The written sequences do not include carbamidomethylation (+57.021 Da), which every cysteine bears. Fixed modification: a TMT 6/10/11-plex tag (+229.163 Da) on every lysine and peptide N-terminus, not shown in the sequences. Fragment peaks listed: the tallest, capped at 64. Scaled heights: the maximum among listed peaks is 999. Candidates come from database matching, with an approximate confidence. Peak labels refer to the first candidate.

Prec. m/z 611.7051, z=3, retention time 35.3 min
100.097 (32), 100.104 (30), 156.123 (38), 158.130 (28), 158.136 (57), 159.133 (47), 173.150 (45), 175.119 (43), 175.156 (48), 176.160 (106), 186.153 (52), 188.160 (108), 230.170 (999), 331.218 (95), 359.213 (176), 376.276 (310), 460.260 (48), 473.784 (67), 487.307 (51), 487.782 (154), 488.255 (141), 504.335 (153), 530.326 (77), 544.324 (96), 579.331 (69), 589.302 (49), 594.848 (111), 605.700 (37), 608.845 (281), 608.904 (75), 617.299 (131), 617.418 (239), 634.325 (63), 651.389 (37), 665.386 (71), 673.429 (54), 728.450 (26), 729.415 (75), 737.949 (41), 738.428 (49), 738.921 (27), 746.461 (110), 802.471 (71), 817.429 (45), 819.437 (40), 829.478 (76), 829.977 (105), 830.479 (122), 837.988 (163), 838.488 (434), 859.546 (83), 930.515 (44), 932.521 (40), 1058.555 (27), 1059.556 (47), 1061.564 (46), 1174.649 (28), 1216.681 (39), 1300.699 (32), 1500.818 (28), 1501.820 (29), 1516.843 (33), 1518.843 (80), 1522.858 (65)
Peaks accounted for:
376.276,y1 +K
504.335,y2 +Q
617.418,y3 +L
746.461,y4 +E
859.546,y5 +L
608.904,y6(2+) +K
673.429,y7(2+) +E
737.949,y8(2+) +E
359.213,b1 +E
488.255,b2 +E
617.299,b3 +E
487.782,b4(2+) +K
544.324,b5(2+) +L
1216.681,b6 +E
608.845,b6(2+)
665.386,b7(2+) +L
729.415,b8(2+) +Q
487.307,y2-NH3
728.450,y4-H2O
331.218,a1
460.260,a2
589.302,a3
605.700,parent-H2O(3+)
230.170,intact tag
Best match: EEEKLELQK (0.99)
Modified residues: only the fixed ones
Calculated mass: 1832.0864 Da
Intensity explained: 57%
Backbone bonds with an ion: 8 of 8
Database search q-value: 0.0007
Protein: U5 small nuclear ribonucleoprotein 200 kDa helicase (Snrnp200, Q6P4T2)
Organism: Mus musculus
Residues whose order the peaks leave open: none

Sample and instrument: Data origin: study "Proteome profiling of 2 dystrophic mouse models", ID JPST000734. Organism of origin: Mus musculus. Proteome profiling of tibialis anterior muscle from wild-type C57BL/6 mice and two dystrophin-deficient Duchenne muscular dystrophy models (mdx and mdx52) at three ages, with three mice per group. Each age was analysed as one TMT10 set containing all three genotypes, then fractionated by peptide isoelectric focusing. Experimental condition: strain: C57BL/6 background; material: tibialis anterior muscle; health: mixed: healthy and Duchenne muscular dystrophy models; time: 16 weeks of age; multiplexed genotypes: wild type, mdx, mdx52 (3 mice each); fraction: IEF fraction 47. The sample was digested using trypsin. Instrument = Q Exactive; fragmentation = HCD.